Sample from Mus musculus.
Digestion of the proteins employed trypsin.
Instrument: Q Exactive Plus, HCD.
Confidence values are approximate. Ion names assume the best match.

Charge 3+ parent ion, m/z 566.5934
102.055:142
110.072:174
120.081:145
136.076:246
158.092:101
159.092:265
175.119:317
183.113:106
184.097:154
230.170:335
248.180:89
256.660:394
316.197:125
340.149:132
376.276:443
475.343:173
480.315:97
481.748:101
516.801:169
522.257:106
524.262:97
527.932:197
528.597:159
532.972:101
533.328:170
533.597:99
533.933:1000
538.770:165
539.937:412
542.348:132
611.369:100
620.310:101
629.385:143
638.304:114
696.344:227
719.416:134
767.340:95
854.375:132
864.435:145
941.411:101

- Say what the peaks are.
  175.119 = y1; 524.262 = y3; 638.304 = y4; 767.340 = y5; 854.375 = y6; 941.411 = y7; 158.092 = y1-NH3; 256.660 = b3-H3PO4^2; 481.748 = b7-H3PO4^2; 538.770 = b8-H3PO4^2; 533.933 = precursor-H3PO4^3; 102.055 = E immonium; 120.081 = F immonium; 136.076 = Y immonium; 159.092 = W immonium; 230.170 = intact tag

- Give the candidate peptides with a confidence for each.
  [TMT6plex]-RGS[Phospho]FSSENYWR, 99%